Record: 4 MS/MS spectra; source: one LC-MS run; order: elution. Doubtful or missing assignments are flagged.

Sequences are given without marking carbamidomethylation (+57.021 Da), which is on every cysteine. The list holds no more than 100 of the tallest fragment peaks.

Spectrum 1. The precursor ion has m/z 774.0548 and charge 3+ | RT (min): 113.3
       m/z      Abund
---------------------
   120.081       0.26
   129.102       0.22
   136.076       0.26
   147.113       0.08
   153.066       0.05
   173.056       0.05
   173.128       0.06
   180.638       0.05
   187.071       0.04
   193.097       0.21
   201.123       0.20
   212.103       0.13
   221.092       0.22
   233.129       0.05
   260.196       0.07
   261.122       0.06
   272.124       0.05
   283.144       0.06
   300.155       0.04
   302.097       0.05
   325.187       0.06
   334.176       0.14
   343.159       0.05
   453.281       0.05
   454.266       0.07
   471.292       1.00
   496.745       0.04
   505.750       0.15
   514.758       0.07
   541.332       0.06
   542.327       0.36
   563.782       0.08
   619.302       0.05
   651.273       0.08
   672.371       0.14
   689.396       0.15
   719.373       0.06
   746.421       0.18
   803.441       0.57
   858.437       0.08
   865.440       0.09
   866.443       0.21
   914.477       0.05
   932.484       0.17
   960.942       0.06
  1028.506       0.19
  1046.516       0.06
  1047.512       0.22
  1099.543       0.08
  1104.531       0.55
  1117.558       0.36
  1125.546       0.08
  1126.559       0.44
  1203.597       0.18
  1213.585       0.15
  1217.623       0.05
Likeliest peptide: no peptide assigned

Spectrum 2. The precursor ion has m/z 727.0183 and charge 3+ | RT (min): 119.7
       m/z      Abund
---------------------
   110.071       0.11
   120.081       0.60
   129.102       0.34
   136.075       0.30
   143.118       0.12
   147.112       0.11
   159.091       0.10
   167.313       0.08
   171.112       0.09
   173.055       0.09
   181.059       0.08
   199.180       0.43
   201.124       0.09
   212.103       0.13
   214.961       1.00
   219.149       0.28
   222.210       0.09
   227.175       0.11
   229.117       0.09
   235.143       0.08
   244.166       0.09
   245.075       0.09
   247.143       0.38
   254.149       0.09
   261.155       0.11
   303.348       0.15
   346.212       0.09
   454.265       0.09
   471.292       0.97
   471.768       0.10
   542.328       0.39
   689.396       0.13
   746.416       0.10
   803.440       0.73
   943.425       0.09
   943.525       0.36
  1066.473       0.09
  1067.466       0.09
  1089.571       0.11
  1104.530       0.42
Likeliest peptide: IIDGMGESTAVGDEGGFAPNLK as its M+1 isotope
Confidence in the match: probable
Monoisotopic mass: 2177.0310 Da
Matched peaks:
120.081,imm(F)
129.102,y1-18
143.118,int. AV-28
147.112,y1
171.112,int. AV
173.055,int. DG
199.180,a2
201.124,int. ID-28
212.103,int. PN
227.175,b2
229.117,int. ID
245.075,int. DE
454.265,y4-17
471.292,y4
542.328,y5
689.396,y6
746.416,y7
803.440,y8
1104.530,y11

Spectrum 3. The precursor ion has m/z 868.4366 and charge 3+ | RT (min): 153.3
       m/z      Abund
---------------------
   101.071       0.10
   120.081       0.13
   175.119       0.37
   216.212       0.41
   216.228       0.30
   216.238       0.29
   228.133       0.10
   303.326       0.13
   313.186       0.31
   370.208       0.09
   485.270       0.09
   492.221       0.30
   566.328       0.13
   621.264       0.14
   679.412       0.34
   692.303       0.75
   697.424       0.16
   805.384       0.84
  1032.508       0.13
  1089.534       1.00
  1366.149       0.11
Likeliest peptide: IAQVATISANSDETIGNLIAEAMDR
Confidence in the match: probable
Monoisotopic mass: 2602.2908 Da | Precursor mass error: -1.1 ppm | Termini: one end was not made by the enzyme
Matched peaks:
101.071,imm(Q)
175.119,y1
228.133,int. QV
313.186,b3
370.208,int. AQVA
492.221,y4
566.328,b6-18
621.264,y5
679.412,b7-18
692.303,y6
697.424,b7
805.384,y7
1032.508,y9
1089.534,y10

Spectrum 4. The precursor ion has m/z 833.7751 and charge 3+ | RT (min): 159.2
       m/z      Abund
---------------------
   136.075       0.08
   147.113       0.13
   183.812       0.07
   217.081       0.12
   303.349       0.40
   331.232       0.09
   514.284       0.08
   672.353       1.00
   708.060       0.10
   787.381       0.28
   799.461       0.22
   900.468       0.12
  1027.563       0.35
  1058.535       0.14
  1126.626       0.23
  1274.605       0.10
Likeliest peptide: TDLDKLILN(deam)VVTDGTLDPEDAIK
Confidence in the match: probable
Monoisotopic mass: 2498.3003 Da | Precursor mass error: +1.3 ppm
Matched peaks:
147.113,y1
217.081,b2
331.232,y3
514.284,b9^2
672.353,y6
787.381,y7
799.461,b7
900.468,y8
1027.563,b9
1058.535,y10
1126.626,b10
1274.605,y12

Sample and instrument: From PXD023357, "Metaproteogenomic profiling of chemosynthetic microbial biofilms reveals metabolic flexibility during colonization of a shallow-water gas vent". Recorded for this sample: organism: microbial mat metagenome (Epsilon- and Gammaproteobacteria); material: filamentous microbial biofilm; setting: shallow-water marine gas vent, about 3 m depth; extract: total protein, Laemmli buffer and urea, in-gel trypsin digest; method: label-free nanoLC-MS/MS, C18, Q Exactive HF, data-dependent acquisition. Proteolysis: trypsin.